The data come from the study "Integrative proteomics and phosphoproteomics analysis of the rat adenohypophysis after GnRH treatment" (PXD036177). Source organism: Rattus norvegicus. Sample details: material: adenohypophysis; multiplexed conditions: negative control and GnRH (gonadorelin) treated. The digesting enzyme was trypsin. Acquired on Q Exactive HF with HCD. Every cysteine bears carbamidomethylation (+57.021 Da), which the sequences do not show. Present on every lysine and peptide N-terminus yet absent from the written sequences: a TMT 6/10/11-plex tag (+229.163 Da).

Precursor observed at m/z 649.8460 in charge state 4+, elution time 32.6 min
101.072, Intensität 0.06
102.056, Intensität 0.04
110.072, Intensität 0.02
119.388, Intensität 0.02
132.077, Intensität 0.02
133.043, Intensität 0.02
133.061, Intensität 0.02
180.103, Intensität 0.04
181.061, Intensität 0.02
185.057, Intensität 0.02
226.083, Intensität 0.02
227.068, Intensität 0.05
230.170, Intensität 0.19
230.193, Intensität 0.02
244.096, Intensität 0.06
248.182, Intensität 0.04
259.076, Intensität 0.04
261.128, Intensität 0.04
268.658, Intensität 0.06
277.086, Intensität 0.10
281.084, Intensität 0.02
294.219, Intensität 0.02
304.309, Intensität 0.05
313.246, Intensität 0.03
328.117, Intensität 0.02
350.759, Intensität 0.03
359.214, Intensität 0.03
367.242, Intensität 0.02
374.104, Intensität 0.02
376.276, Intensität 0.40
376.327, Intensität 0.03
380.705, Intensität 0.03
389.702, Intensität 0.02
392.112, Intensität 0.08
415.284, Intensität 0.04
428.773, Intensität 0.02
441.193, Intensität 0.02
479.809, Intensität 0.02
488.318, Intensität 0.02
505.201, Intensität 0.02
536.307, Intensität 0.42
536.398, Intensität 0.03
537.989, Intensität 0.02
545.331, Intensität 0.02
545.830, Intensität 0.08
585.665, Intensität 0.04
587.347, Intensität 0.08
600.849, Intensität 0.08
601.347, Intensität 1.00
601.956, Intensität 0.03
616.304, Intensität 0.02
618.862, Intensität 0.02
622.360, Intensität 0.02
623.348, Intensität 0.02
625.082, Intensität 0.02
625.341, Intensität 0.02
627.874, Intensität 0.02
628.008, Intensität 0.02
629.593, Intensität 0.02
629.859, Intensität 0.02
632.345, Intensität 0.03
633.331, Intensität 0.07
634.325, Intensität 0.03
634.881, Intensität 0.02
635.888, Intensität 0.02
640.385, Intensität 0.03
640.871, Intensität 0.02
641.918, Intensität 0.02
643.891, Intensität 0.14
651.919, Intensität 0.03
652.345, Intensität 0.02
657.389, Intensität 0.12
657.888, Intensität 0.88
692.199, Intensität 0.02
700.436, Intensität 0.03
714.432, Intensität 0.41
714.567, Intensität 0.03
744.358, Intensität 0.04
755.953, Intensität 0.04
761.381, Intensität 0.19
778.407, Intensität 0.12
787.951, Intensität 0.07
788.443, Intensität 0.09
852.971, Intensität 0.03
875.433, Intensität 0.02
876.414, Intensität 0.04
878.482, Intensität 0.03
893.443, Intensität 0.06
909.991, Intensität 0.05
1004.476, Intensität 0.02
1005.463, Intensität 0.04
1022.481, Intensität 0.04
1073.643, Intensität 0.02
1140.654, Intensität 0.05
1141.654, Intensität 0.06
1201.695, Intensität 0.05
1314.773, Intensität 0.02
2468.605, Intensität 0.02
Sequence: KLEEDQIIM[+15.9949]EDQNCK [0.99]
PTMs: oxidation on M9
Calculated mass: 2595.3493 Da
Mass error: +2.2 ppm
Protein match: Myosin-9 (Myh9, Q62812)
Residues: 975-989
Labelled peaks: 101.072 (immonium Q); 102.056 (immonium E); 133.043 (immonium C(cam)); 230.170 (tag ion); 244.096 (DQ internal); 259.076 (M[+15.9949]E-H2O internal); 261.128 (IM[+15.9949] internal); 268.658 (y2^2+); 277.086 (M[+15.9949]E internal); 294.219 (b1^2+); 350.759 (b2^2+); 374.104 (M[+15.9949]ED-H2O internal); 376.276 (y1); 389.702 (y4^2+); 392.112 (M[+15.9949]ED internal); 415.284 (b3^2+); 479.809 (b4^2+); 505.201 (IM[+15.9949]ED internal); 536.307 (y2); 601.347 (b6^2+); 632.345 (y3-H2O); 633.331 (y3-NH3); 657.888 (b7^2+); 714.432 (b8^2+); 761.381 (y4-NH3); 778.407 (y4); 787.951 (b9^2+); 875.433 (y5-H2O); 876.414 (y5-NH3); 893.443 (y5); 909.991 (b11^2+); 1004.476 (y6-H2O); 1005.463 (y14^2+); 1022.481 (y6); 1073.643 (b5); 1201.695 (b6); 1314.773 (b7)